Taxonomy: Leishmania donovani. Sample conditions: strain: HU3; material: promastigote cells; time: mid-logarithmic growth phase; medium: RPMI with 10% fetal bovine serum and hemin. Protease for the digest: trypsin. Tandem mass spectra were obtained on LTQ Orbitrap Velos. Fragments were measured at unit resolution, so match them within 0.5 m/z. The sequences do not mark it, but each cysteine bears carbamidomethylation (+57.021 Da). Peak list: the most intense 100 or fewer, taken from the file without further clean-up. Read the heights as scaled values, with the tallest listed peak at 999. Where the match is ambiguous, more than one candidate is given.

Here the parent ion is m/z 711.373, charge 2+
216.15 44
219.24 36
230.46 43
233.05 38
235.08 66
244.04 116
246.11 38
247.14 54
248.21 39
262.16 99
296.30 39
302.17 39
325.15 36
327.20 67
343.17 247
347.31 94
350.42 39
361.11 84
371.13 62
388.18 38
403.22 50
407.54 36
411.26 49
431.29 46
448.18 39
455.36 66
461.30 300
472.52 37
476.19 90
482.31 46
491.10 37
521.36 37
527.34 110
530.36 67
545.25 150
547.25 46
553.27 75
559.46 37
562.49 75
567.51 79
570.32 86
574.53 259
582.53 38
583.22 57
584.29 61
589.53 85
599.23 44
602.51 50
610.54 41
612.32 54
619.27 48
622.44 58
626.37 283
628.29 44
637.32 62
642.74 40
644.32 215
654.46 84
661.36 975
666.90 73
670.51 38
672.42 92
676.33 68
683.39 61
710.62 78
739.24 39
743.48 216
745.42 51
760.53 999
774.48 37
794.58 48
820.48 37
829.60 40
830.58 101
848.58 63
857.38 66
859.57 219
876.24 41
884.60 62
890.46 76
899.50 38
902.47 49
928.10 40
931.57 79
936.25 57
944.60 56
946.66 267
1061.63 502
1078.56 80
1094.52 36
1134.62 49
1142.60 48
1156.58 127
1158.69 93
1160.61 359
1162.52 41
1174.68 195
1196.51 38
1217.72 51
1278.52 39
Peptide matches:
1. CTVDSVVSLNVTK 0.99
Modified residues: only the fixed ones; Monoisotopic mass: 1420.7232 Da; Bond coverage: 10 of 12; Precursor neutral mass: 1420.731 Da; Order taken from the database: C1-T2, T12-K13
Fragment matches: 244.04: b2-H2O, 248.21: y2, 262.16: b2, 343.17: b3-H2O, 347.31: y3, 361.11: b3, 448.18: a4, 461.30: y4, 476.19: b4, 545.25: b5-H2O, 574.53: y5, 644.32: b6-H2O, 661.36: y6, 743.48: y7-NH3 or b7-H2O, 760.53: y7, 820.48: a8, 848.58: b8, 859.57: y8, 946.66: y9, 1061.63: y10, 1142.60: y11-H2O, 1156.58: b11-H2O, 1160.61: y11, 1174.68: b11